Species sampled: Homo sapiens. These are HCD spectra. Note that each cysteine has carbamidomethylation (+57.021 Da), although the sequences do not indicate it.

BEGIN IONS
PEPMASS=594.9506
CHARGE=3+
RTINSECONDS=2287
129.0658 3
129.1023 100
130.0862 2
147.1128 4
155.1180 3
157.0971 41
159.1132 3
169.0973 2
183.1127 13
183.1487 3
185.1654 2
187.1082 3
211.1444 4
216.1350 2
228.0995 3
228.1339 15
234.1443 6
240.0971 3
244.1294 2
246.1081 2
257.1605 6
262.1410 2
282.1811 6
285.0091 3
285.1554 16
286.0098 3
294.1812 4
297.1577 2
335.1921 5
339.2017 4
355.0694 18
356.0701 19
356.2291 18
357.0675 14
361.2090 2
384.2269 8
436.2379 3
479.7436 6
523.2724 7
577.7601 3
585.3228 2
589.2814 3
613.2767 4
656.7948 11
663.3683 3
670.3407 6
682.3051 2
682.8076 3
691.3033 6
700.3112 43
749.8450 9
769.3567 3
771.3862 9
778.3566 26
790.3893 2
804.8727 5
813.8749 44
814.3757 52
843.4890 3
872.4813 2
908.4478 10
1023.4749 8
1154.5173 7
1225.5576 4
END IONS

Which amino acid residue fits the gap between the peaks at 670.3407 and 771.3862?
The match is threonine (T): gap 101.0455, residue mass 101.0477.

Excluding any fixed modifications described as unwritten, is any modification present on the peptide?
No, none to report.

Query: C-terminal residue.
It is lysine (K).

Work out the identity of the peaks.
y_1 +K	147.1128
y_2 +S	234.1443
y_3 +T	335.1921
y_4 +T	436.2379
y_5 +S	523.2724
y_5^2	262.1410
y_6 +F	670.3407
y_7 +T	771.3862
y_8 +H	908.4478
y_9 +D	1023.4749
y_10 +M	1154.5173
y_10^2	577.7601
y_11 +A	1225.5576
y_11^2	613.2767
y_12^2 +S	656.7948
y_13^2 +S	700.3112
y_14^2 +V	749.8450
y_15^2 +G	778.3566
y_16^2 +A	813.8749
b_2 +GV	157.0971
b_3 +A	228.1339
b_4 +G	285.1554
b_5 +V	384.2269
y_1-NH3	130.0862
y_2-H2O	216.1350
y_13-H2O^2	691.3033
y_15-H2O^2	769.3567
y_16-H2O^2	804.8727
a_2	129.1023
a_4	257.1605
a_5	356.2291
internal AG	129.0658
internal VS-CO	159.1132
internal VS-H2O	169.0973
internal VS	187.1082
internal SSA-H2O	228.0995
internal GVS	244.1294
internal SSA	246.1081
y_16^2 isotope	814.3757

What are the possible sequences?
* GVAGVSSAMDHTFSTTSK - almost certain, 99%

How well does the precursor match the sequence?
m/z calculated: 594.9491. Resulting error: +2.6 ppm.

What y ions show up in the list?
y1, y2, y3, y4, y5, y6, y7, y8, y9, y10, y11, y12, y13, y14, y15 and y16.